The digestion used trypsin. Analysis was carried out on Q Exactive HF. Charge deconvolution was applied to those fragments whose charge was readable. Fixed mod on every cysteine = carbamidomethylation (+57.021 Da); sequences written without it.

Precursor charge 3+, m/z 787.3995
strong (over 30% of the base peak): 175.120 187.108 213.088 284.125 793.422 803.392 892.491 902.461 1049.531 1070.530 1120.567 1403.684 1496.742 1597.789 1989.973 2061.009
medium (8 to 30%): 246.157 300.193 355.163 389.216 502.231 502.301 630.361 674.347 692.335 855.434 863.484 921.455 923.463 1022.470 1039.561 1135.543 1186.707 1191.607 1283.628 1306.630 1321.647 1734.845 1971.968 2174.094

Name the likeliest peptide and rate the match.
1. SVIAGPTHTGGVEDFVYQLVDR, probability 0.99

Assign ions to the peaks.
175.120 y1 | 187.108 b2 | 300.193 b3 | 389.216 y3 | 502.301 y4 | 630.361 y5 | 793.422 y6 | 892.491 y7 | 1039.561 y8 | 1283.628 y10 | 1321.647 b14 | 1496.742 y13 | 1597.789 y14 | 1734.845 y15 | 1989.973 y18 | 2061.009 y19 | 2174.094 y20

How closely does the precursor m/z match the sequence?
Since the calculated m/z is 787.4009, the error works out to -1.8 ppm.

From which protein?
3-oxoacyl-[acyl-carrier-protein] reductase FabG (fabG15, A0ABY3ZCI7), residues 181 to 202.

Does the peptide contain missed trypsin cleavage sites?
No missed cleavages.